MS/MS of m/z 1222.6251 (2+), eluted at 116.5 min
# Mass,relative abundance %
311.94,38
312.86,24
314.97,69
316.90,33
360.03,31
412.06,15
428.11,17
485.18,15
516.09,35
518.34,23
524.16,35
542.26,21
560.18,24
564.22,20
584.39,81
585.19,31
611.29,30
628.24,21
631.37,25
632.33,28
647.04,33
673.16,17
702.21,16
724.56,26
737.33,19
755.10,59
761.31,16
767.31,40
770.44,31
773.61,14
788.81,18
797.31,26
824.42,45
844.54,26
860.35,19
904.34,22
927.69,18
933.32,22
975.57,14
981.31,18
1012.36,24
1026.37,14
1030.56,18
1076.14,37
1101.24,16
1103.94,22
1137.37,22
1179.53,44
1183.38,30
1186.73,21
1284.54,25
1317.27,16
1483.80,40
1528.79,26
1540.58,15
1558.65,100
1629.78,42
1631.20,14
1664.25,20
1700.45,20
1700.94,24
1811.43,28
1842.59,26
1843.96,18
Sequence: ISTGATAAAAAPAEAQTTVENFVPR (prob. 0.90)
Modified residues: none | Chemical formula: C105H170N30O37 | Error: +0.5 ppm | Share of listed intensity explained: 26% | Backbone bonds with an ion: 10 of 24 | Protein match: Outer membrane protein assembly factor BamE (bamE, Q0K704) | Organism: Cupriavidus necator
Ions assigned:
  412.06 b5-H2O
  518.34 y4
  584.39 b7-H2O
  632.33 y5
  673.16 b8
  761.31 y6
  797.31 b10-H2O
  860.35 y7
  1183.38 b14
  1483.80 b17
  1558.65 y14
  1629.78 y15
  1700.94 y16

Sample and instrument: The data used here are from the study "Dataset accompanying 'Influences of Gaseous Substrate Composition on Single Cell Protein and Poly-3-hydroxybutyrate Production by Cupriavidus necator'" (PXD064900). The sample under study is from Cupriavidus necator H16. Conditions of this sample: strain: H16 (ATCC 17699); material: cell pellet; medium: defined minimal medium DSM 55 modified. Digestion of the proteins employed trypsin. Acquisition was done on Orbitrap Fusion Lumos. Expect fragment mass errors of up to 0.5 m/z.